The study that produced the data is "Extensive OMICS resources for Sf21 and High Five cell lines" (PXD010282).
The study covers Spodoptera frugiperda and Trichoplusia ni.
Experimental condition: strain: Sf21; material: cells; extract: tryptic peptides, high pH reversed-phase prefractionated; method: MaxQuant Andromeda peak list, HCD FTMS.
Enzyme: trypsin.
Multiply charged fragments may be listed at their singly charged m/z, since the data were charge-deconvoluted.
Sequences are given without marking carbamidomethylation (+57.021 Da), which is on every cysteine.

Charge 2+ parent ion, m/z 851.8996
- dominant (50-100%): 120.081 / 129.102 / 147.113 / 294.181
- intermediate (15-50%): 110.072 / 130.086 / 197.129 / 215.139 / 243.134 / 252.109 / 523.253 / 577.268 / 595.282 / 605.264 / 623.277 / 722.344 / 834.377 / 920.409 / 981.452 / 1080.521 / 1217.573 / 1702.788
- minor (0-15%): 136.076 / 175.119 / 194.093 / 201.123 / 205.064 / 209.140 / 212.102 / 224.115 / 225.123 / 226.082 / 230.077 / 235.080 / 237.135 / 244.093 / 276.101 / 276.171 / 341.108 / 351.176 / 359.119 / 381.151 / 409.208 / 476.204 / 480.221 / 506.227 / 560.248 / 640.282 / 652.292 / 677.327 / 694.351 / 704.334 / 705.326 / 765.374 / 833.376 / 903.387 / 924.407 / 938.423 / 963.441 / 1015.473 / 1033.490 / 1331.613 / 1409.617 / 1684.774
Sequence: ELENHVESLENDFK
Chance of being right: 99%
PTMs: none; Formula: C73H111N19O28; Matched intensity: 83%; Bonds covered: 11 of 13; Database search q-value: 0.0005; From protein: Protein disulfide-isomerase A6 homolog (LOC118268073, A0A9R0EJ32); Protein's organism: Spodoptera frugiperda; Residues whose order the peaks leave open: E1-L2, E7-S8
Peak annotations:
  294.181 y2
  147.113 y1
  129.102 y1-H2O
  120.081 Imm-F
  981.452 y8
  110.072 Imm-H
  215.139 a2
  1702.788 prec
  130.086 y1-NH3
  1080.521 y9
  623.277 b5
  605.264 b5-H2O
  595.282 a5
  722.344 b6
  1217.573 y10
  523.253 y4
  243.134 b2
  920.409 b8-H2O
  252.109 int NH
  652.292 y5
  963.441 y8-H2O
  409.208 y3
  938.423 b8
  225.123 b2-H2O
  244.093 int EN
  1033.490 b9-H2O
  694.351 a6
  276.171 y2-H2O
  381.151 int ENH
  833.376 b7-H2O
  341.108 int END-H2O
  230.077 int ND
  1331.613 y11
  226.082 int EN-H2O
  237.135 int HV
  201.123 int SL
  765.374 y6
  480.221 int ENHV
  351.176 int NHV
  704.334 b6-H2O
  506.227 y4-NH3
  209.140 int HV-CO
  1409.617 b12
  359.119 int END
  224.115 int NH-CO